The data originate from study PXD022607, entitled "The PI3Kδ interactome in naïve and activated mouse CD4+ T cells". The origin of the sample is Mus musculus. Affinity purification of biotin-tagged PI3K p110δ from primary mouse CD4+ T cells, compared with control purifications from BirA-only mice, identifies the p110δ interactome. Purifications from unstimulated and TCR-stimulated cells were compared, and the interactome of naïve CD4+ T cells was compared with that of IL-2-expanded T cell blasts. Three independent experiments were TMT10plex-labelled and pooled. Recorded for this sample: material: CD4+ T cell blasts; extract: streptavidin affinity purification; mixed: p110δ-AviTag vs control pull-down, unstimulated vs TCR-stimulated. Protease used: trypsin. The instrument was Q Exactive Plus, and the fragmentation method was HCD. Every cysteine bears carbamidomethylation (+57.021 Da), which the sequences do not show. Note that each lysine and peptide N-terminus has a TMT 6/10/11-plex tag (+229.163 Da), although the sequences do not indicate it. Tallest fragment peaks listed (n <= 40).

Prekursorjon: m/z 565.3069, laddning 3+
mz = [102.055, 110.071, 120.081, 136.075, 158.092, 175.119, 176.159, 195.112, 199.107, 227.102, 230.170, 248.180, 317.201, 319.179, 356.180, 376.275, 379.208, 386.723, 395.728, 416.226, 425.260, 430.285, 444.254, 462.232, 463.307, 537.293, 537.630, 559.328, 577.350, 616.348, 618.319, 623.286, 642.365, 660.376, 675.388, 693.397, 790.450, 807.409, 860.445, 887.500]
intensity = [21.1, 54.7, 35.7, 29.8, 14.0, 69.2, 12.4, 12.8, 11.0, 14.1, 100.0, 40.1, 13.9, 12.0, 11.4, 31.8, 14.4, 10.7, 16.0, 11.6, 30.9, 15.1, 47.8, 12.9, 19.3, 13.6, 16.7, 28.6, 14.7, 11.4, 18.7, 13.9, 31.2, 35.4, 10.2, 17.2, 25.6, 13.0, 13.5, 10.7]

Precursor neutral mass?
1692.899 Da, i.e. (m/z − 1.00728) × 3.

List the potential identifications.
* SLETM(+15.99)PPETSK, near certain

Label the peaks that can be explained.
102.06  imm(E)
230.17  intact tag
317.20  b1
376.28  y1
386.72  y5-H2O 2+
395.73  y5 2+
430.29  b2
444.25  y6 2+
463.31  y2
559.33  b3
642.37  b4-H2O
660.38  b4
675.39  y4-H2O
693.40  y4
790.45  y5
807.41  b5
887.50  y6

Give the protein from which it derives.
Protein SON (Son, Q9QX47), residues 274 to 284.